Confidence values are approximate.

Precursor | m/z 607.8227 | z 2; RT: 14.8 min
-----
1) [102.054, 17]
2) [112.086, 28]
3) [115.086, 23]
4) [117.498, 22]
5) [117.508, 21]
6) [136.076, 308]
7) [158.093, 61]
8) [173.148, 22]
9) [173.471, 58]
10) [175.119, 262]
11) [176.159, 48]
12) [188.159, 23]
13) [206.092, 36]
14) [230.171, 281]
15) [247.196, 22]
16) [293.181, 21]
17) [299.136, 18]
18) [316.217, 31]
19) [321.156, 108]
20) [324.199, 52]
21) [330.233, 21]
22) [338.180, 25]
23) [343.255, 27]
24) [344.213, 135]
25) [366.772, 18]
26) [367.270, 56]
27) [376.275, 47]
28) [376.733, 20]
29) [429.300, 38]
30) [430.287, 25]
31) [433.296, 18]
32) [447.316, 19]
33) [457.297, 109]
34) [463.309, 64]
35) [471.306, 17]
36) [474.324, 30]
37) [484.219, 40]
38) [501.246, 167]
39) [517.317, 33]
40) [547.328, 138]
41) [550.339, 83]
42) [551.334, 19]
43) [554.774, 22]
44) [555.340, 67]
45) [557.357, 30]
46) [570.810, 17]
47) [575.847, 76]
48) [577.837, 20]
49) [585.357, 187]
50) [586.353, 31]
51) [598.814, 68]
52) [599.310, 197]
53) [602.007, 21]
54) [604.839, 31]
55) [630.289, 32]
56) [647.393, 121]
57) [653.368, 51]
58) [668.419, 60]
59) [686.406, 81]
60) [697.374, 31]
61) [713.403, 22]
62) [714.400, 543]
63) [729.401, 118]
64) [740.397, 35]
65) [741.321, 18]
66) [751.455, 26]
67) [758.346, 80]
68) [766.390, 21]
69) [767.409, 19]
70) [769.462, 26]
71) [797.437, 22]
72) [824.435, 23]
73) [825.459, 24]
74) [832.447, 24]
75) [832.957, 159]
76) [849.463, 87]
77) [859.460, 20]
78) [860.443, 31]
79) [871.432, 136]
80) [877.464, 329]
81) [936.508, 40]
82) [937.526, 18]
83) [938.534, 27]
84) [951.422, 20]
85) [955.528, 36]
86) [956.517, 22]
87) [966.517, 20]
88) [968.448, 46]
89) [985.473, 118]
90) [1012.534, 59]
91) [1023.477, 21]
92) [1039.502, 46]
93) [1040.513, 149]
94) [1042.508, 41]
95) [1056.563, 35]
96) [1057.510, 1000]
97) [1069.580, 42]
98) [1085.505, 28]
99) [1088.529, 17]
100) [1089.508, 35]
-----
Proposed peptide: [+229.1629]-NLQEYYR, 0.99
Modified residues: a TMT 6/10/11-plex tag on the N-terminus
Elemental formula: C52[13C]4H84N13[15N]O16
Theoretical neutral mass: 1213.6294 Da
Precursor error: +1.2 ppm
Share of listed intensity explained: 47%
Source protein: Small ribosomal subunit protein uS4c (rps4, P48270)
Precursor neutral mass: 1213.631 Da
Ion assignments:
102.054  Imm-E
112.086  Imm-R-NH3
136.076  Imm-Y
158.093  y1-NH3
175.119  y1
230.171  tag ion
316.217  a1
321.156  y2-NH3
338.180  y2
344.213  b1
429.300  a2
457.297  b2
484.219  y3-NH3
501.246  y3
557.357  a3
585.357  b3
598.814  precursor-H2O 2+
599.310  precursor-NH3 2+
630.289  y4
686.406  a4
697.374  b4-NH3
714.400  b4
741.321  y5-NH3
758.346  y5
849.463  a5
859.460  b5-H2O
860.443  b5-NH3
871.432  y6
877.464  b5

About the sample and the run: The biological source of the sample is Chlamydomonas reinhardtii. The protein sample was treated with trypsin for digestion. Instrument and fragmentation method: Orbitrap Fusion, HCD.